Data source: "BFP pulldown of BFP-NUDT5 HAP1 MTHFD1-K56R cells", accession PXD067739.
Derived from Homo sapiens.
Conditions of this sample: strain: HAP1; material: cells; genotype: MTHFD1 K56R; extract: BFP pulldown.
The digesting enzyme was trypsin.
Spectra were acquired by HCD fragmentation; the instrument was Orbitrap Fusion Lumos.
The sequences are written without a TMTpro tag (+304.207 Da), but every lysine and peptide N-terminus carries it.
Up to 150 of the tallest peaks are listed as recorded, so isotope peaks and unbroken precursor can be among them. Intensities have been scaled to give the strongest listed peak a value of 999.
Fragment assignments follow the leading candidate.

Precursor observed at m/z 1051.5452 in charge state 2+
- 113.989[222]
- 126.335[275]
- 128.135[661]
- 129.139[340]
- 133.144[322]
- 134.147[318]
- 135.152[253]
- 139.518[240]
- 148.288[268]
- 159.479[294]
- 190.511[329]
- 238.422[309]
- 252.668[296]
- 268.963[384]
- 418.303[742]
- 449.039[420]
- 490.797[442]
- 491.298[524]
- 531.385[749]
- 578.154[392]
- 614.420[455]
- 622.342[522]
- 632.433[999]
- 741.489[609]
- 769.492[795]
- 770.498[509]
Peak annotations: 418.30 b1 +I, 531.39 b2 +I, 632.43 b3 +T, 769.49 b4 +H, 614.42 b3-H2O, 128.14 reporter ion, 129.14 reporter ion, 133.14 reporter ion, 134.15 reporter ion, 135.15 reporter ion, 770.50 b4 13C
Possible identities:
* IITHPNFNGNTLDNDI 85%
* something else 15%
Modifications: only the fixed ones
Elemental formula: C86[13C]7H145N23[15N]2O30
Monoisotopic mass: 2101.0765 Da
Backbone bonds with an ion: 4 of 15
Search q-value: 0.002
Source protein: Trypsin (P00761)
Protein positions: 78-93
Measured neutral mass: 2101.076 Da
Termini: one end was not made by the enzyme